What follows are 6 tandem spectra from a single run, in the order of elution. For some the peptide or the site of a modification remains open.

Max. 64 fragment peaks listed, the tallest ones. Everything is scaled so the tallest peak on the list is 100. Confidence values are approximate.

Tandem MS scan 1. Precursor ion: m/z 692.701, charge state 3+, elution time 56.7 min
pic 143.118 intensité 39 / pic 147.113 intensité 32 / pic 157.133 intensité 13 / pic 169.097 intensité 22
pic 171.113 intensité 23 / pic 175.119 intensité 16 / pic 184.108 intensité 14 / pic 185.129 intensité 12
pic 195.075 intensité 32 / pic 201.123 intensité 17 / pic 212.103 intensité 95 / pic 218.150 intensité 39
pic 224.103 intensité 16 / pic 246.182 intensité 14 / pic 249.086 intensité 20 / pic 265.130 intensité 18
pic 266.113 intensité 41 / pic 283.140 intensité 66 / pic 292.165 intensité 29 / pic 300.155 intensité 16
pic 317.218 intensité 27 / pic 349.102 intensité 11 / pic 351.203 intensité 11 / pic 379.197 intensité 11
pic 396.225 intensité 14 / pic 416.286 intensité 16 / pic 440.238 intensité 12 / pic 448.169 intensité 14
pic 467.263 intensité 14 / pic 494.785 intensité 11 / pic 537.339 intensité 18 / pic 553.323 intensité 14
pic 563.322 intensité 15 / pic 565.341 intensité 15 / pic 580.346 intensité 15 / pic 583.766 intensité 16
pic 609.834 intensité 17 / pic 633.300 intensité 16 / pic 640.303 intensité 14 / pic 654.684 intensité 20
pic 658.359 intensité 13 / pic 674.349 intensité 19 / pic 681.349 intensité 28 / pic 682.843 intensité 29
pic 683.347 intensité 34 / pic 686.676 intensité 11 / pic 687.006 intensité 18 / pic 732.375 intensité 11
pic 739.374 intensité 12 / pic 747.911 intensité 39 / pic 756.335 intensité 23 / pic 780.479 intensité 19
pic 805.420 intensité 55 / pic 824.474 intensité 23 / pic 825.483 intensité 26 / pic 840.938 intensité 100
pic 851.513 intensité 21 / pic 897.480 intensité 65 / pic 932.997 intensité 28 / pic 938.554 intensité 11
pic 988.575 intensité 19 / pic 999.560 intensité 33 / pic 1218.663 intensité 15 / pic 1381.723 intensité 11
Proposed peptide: NPAIADIYTEHAHQVVVAK - almost certain
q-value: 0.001 | Source protein: WD repeat-containing protein 1 (Wdr1, O88342) | Position in protein: 47-65 | Precursor neutral mass: 2075.081 Da
Matched peaks:
y1: 147.113
y2: 218.150
y3: 317.218
y4: 416.286
y7: 780.479
y8: 851.513
y9: 988.575
y9(2+): 494.785
y11: 1218.663
y11(2+): 609.834
y12: 1381.723
y13(2+): 747.911
y14(2+): 805.420
y15(2+): 840.938
y16(2+): 897.480
y17(2+): 932.997
y18(3+): 654.684
b2: 212.103
b3: 283.140
b4: 396.225
b5: 467.263
y2-17: 201.123
y12-17(2+): 682.843
b2-17: 195.075
b3-18: 265.130
b3-17: 266.113
b4-17: 379.197
b12-17(2+): 640.303
a2: 184.108
int(VA-28): 143.118
int(AI-28): 157.133
int(PA): 169.097
int(VA): 171.113
int(AI): 185.129
int(IAD): 300.155
y12-17(2+) 13C: 683.347

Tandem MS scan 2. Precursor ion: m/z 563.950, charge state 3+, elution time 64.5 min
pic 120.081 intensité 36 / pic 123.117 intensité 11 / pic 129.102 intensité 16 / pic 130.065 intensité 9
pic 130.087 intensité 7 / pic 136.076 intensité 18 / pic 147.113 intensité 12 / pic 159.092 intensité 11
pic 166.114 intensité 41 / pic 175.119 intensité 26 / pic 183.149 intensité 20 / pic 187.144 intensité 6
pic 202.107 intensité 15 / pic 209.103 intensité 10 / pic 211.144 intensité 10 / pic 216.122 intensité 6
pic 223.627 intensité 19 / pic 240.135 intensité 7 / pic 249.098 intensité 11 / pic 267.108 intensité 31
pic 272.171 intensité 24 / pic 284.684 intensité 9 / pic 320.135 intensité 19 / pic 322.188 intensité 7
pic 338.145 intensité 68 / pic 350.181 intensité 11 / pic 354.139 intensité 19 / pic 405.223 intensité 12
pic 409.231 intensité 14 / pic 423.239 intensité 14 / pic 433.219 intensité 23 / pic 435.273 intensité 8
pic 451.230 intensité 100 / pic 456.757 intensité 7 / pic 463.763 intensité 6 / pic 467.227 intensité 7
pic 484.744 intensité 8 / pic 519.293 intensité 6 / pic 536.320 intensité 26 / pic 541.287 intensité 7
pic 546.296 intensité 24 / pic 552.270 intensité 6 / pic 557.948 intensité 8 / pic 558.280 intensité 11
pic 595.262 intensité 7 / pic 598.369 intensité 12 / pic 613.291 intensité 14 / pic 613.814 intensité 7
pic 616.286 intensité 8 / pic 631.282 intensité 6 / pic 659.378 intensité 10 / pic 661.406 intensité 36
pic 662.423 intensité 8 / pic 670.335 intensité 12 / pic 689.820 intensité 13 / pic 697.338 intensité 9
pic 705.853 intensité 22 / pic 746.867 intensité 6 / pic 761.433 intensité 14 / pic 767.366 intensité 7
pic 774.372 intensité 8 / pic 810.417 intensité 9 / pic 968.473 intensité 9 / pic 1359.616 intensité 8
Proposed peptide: (ac)-RLFYSTFATDDRR - more likely than not
Precursor neutral mass: 1688.828 Da
Matched peaks:
y1: 175.119
y2(2+): 166.114
y3(2+): 223.627
y10(2+): 616.286
y11(2+): 689.820
b6: 810.417
b11: 1359.616
parent-18(3+): 557.948
parent-17(3+): 558.280
immonium F: 120.081
immonium Y: 136.076

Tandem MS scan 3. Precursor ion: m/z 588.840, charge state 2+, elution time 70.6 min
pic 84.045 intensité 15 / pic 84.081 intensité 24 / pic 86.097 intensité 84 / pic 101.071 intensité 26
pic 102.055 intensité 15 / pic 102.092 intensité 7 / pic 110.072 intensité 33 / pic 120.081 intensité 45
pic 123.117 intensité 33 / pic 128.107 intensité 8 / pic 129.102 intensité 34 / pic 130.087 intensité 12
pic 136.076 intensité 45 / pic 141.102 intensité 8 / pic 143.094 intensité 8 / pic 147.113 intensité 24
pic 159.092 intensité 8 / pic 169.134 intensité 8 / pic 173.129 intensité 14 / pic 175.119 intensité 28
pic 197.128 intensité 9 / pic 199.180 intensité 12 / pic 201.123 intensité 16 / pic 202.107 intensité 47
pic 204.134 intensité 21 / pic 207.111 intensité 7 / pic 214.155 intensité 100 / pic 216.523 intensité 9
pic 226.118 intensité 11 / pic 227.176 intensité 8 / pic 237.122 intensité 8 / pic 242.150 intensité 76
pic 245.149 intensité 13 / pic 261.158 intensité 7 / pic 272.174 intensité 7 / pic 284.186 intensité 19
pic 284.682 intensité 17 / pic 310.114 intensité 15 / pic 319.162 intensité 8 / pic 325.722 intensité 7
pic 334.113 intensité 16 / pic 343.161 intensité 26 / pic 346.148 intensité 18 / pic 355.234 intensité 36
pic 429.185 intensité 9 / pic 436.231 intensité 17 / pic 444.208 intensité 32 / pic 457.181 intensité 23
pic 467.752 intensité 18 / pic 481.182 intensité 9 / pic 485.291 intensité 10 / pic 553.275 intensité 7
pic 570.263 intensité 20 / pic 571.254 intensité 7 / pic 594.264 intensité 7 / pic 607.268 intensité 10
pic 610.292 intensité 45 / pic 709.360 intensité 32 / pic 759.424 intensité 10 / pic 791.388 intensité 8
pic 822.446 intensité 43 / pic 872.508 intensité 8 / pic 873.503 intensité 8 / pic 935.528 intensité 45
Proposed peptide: (cam)-ALILVGGYGTR - more likely than not
Precursor neutral mass: 1175.665 Da
Matched peaks:
y1: 175.119
y5: 553.275
y6: 610.292
y7: 709.360
y8: 822.446
y9: 935.528
b2: 242.150
b3: 355.234
a1: 101.071
a2: 214.155
int(LI-28): 199.180
int(LI): 227.176
immonium L/I: 86.097
immonium Y: 136.076

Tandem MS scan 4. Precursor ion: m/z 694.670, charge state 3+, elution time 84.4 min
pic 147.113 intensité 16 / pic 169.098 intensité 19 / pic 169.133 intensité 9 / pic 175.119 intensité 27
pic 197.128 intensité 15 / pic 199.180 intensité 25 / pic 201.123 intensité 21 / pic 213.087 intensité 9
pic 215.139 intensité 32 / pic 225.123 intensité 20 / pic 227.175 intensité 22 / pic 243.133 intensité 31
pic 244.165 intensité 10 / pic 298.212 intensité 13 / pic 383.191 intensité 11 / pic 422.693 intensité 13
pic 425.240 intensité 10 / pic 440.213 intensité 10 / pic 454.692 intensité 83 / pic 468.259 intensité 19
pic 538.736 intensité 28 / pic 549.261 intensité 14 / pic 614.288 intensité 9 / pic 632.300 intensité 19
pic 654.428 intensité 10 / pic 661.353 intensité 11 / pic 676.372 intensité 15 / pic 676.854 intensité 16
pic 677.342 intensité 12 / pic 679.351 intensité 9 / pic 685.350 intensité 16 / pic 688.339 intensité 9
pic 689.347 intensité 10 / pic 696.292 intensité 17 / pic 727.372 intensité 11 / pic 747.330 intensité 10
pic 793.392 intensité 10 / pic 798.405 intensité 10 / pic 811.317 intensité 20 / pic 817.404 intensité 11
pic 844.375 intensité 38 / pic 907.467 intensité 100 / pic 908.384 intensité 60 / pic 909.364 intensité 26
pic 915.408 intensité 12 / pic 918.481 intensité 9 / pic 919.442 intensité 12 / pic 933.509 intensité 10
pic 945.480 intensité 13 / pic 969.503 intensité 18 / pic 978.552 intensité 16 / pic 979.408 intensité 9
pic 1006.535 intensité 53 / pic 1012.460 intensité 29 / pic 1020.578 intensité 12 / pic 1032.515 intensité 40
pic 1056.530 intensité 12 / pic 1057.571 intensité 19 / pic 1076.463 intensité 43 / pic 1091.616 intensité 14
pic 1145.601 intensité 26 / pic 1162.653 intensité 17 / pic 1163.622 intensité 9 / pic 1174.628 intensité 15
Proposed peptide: unidentified
Precursor neutral mass: 2080.988 Da

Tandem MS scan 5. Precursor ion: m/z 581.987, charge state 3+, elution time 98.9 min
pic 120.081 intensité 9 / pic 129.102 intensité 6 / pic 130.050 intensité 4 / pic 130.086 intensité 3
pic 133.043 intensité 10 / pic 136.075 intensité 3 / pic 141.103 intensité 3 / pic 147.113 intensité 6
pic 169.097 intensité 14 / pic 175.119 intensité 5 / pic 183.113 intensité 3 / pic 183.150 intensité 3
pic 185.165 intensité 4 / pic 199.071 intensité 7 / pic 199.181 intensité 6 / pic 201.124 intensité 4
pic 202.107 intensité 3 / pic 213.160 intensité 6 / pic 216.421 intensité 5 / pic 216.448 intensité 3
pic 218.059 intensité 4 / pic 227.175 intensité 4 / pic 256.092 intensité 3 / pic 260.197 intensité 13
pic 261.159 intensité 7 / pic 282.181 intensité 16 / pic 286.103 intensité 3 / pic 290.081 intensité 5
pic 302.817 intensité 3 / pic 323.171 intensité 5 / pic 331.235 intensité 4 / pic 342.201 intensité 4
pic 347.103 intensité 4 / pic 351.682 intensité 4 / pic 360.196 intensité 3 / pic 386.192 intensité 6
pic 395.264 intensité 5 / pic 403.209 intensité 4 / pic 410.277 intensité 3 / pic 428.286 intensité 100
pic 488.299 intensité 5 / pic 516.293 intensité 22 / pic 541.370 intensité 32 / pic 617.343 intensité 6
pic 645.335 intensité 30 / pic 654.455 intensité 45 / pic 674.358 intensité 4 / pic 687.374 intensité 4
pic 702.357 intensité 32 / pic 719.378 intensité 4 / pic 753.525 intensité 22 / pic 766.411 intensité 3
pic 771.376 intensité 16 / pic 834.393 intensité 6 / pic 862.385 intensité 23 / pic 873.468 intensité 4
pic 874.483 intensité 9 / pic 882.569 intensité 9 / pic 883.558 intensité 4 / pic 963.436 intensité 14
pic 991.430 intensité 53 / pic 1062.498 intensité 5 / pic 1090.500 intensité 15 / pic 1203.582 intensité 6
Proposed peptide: (ac)-RFGLEGC(cam)EVLIPALK - more likely than not
Precursor neutral mass: 1742.939 Da
Matched peaks:
y1: 147.113
y2: 260.197
y3: 331.235
y4: 428.286
y5: 541.370
y6: 654.455
y7: 753.525
y8: 882.569
b3: 403.209
b3(2+): 202.107
b4: 516.293
b5: 645.335
b5(2+): 323.171
b6: 702.357
b6(2+): 351.682
b7: 862.385
b8: 991.430
b9: 1090.500
b10: 1203.582
y1-18: 129.102
y1-17: 130.086
y4-18: 410.277
a4: 488.299
a5: 617.343
a6: 674.358
a7: 834.393
a8: 963.436
a9: 1062.498
int(PA-28): 141.103
int(PA): 169.097
int(VL-28): 185.165
int(LI-28): 199.181
int(VL): 213.160
int(GC(cam)): 218.059
int(LI): 227.175
int(IPA): 282.181
int(C(cam)E): 290.081
int(EVL): 342.201
int(EGC(cam)): 347.103
int(LIPA): 395.264
immonium F: 120.081
immonium C(cam): 133.043

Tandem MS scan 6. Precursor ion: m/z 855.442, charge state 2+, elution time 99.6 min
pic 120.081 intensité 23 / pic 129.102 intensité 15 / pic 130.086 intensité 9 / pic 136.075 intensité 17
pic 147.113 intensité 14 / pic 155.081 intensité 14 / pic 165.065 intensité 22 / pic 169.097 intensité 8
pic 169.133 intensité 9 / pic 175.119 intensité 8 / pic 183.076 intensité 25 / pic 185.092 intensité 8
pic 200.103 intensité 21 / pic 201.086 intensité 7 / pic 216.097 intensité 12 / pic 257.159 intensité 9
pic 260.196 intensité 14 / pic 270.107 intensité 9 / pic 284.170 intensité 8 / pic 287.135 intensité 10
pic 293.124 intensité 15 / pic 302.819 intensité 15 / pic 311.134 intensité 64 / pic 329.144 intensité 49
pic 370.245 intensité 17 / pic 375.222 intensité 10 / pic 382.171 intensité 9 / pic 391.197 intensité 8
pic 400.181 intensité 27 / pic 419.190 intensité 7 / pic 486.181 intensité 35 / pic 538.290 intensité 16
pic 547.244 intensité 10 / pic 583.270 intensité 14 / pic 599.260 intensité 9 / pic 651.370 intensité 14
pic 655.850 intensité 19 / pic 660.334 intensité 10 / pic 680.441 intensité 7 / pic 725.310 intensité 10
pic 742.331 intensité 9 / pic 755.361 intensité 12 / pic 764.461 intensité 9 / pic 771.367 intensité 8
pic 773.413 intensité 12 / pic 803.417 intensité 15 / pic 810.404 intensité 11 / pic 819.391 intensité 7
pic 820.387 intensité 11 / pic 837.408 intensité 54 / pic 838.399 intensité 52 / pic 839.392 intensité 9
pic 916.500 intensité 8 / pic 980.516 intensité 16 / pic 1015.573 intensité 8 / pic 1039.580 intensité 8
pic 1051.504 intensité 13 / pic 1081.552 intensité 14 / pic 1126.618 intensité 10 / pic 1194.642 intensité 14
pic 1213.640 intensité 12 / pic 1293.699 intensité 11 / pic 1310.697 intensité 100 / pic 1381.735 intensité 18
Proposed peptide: (ac)-ASQAPSSFQLLYDLK - more likely than not
Precursor neutral mass: 1708.869 Da
Matched peaks:
y1: 147.113
y2: 260.196
y3: 375.222
y4: 538.290
y5: 651.370
y6: 764.461
y8: 1039.580
y9: 1126.618
y10: 1213.640
y11: 1310.697
y11(2+): 655.850
y12: 1381.735
b2: 201.086
b3: 329.144
b4: 400.181
y1-18: 129.102
y1-17: 130.086
b2-18: 183.076
b3-18: 311.134
b4-18: 382.171
int(AP): 169.097
int(PS): 185.092
int(QA): 200.103
int(SQ): 216.097
int(SQA): 287.135
int(PSSF): 419.190
int(PSSFQL): 660.334
immonium F: 120.081
immonium Y: 136.075

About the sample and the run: Sample source (organism): Mus musculus. Sample details: strain: C57BL/6; material: jejunum enterocytes. Digestion of the proteins employed trypsin. Fragmentation was done with HCD.